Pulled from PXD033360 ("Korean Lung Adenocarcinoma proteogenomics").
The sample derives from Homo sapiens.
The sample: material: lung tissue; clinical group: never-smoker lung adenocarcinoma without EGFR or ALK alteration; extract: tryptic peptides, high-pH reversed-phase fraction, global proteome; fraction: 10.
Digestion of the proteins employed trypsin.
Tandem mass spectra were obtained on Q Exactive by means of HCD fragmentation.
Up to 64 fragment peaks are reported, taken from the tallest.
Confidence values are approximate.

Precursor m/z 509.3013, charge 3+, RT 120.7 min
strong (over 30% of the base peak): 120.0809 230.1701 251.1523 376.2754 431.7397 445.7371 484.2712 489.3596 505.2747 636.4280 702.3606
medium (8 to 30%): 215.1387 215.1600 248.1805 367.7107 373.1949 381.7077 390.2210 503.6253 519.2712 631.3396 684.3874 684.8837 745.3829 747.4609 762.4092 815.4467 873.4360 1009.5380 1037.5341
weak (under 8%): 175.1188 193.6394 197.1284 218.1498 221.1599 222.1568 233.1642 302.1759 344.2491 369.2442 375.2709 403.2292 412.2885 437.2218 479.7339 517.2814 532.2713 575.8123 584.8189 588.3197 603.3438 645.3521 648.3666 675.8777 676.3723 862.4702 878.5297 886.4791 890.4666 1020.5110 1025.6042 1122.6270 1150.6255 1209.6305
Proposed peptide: [TMT6plex]-RDFNQFIK[TMT6plex]
Est. probability: 0.99
Chemical formula: C65[13C]8H114N16[15N]2O17 | Precursor mass error: +0.1 ppm | Share of listed intensity explained: 63% | Bonds covered: 7 of 7
Peak labels:
| m/z | ion |
|---|---|
| 376.28 | y1 |
| 489.36 | y2 |
| 636.43 | y3 |
| 878.53 | y5 |
| 1025.60 | y6 |
| 193.64 | b1++ |
| 251.15 | b2++ |
| 648.37 | b3 |
| 762.41 | b4 |
| 381.71 | b4++ |
| 890.47 | b5 |
| 445.74 | b5++ |
| 1037.53 | b6 |
| 519.27 | b6++ |
| 1150.63 | b7 |
| 575.81 | b7++ |
| 747.46 | y4-NH3 |
| 484.27 | b2-NH3 |
| 631.34 | b3-NH3 |
| 745.38 | b4-NH3 |
| 373.19 | b4-NH3++ |
| 873.44 | b5-NH3 |
| 437.22 | b5-NH3++ |
| 1020.51 | b6-NH3 |
| 862.47 | a5 |
| 1009.54 | a6 |
| 1122.63 | a7 |
| 503.63 | p-NH3+++ |
| 120.08 | imm. F |
| 230.17 | tag ion |